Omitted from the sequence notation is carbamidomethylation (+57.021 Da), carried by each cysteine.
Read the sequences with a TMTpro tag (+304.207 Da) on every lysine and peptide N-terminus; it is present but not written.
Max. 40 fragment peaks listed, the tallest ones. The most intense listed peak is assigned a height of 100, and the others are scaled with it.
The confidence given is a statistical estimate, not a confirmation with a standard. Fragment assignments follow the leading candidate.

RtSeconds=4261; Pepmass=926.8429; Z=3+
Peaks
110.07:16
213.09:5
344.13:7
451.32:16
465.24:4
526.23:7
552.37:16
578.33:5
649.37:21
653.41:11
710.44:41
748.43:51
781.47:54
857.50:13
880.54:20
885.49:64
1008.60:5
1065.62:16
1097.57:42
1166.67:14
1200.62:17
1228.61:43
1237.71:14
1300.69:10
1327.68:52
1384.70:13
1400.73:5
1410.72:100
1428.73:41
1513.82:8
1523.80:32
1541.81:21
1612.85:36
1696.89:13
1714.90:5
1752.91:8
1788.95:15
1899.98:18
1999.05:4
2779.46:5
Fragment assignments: 451.32 (y1 +K), 552.37 (y2 +T), 653.41 (y3 +T), 710.44 (y4 +G), 781.47 (y5 +A), 880.54 (y6 +V), 1008.60 (y7 +Q), 1065.62 (y8 +G), 1166.67 (y9 +T), 1237.71 (y10 +A), 465.24 (b1 +C), 578.33 (b2 +L), 649.37 (b3 +A), 748.43 (b4 +V), 885.49 (b5 +H), 1097.57 (b7 +PD), 1228.61 (b8 +M), 1327.68 (b9 +V), 1428.73 (b10 +T), 1541.81 (b11 +I), 1612.85 (b12 +A), 1410.72 (b10-H2O), 1523.80 (b11-H2O), 1752.91 (b14-H2O), 857.50 (a5), 1200.62 (a8), 1400.73 (a10), 1513.82 (a11), 213.09 (internal-PD), 344.13 (internal-PDM), 110.07 (imm. H)
Sequences that fit:
* CLAVHPDMVTIATGQVAGTTK | high
Mods: only the fixed ones; Formula: C108[13C]14H206N28[15N]4O36S2; Calculated mass: 2777.5065 Da; Precursor mass error: +0.1 ppm; Cleavages seen: 19 of 20; Source protein: Echinoderm microtubule-associated protein-like 2 (Eml2, Q6P6T4); Protein positions: 110-130; Species: Rattus norvegicus; Observed mass: 2777.507 Da; Residues the ladder does not order: P6-D7

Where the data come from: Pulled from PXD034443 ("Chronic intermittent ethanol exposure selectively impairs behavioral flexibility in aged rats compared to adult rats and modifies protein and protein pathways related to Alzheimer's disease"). This sample is of Rattus norvegicus origin. Sample conditions: material: hippocampus; time: aged (70 weeks old at start); tmt mix: ethanol gavage and water gavage rats; fraction: 11. Digestion: trypsin. Measured on Q Exactive HF.